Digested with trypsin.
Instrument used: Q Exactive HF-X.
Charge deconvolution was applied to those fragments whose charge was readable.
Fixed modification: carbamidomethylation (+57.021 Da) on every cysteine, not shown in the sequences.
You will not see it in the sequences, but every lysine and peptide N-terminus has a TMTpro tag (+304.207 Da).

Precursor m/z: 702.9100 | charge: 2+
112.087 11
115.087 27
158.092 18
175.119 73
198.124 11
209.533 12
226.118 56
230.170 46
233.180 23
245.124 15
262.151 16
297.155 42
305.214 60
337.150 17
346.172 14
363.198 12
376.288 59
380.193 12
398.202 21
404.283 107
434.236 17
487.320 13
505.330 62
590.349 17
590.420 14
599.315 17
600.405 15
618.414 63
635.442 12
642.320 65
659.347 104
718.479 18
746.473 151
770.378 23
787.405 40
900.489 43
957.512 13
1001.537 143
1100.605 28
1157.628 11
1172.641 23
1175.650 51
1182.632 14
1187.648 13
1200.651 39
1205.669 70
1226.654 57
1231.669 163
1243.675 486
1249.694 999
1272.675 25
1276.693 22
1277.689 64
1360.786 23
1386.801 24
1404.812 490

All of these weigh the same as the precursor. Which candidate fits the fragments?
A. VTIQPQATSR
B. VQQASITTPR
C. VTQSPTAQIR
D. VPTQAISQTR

Option A.

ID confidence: 99%
Peak identities: Imm-R-NH3 at 112.087, y1-NH3 at 158.092, y1 at 175.119, y2-NH3 at 245.124, y2 at 262.151, int PQA at 297.155, intact tag at 305.214, y3-NH3 at 346.172, y3 at 363.198, a1 at 376.288, int PQAT at 398.202, b1 at 404.283, y4 at 434.236, b2-H2O at 487.320, b2 at 505.330, a3 at 590.420, b3-H2O at 600.405, b3 at 618.414, y6-NH3 at 642.320, y6 at 659.347, a4 at 718.479, b4 at 746.473, y7-NH3 at 770.378, y7 at 787.405, y8 at 900.489, y9 at 1001.537, parent at 1404.812